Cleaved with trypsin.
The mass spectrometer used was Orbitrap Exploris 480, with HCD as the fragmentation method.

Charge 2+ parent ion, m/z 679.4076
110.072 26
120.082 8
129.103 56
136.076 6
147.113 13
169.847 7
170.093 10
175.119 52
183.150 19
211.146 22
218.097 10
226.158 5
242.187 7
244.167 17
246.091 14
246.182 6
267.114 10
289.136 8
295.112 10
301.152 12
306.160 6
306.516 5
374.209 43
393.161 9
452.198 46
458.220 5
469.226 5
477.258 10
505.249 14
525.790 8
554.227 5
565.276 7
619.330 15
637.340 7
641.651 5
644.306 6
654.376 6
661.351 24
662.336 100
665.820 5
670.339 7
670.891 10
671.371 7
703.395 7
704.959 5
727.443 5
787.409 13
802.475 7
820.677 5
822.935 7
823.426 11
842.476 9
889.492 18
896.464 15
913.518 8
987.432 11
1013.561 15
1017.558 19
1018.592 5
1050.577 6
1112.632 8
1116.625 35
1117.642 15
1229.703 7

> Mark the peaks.
147.113 y1 +K | 246.182 y2 +V | 703.395 y6 | 802.475 y7 +V | 889.492 y8 +S | 1017.558 y9 +Q | 1116.625 y10 +V | 1229.703 y11 +I | 242.187 b2 +KI | 1013.561 b9 | 1112.632 b10 +V | 129.103 y1-H2O | 670.891 prec-NH3(2+)

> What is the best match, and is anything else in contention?
KIVQSVTEQVVK (prob. 99%)

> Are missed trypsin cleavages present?
1, C-terminal to K1.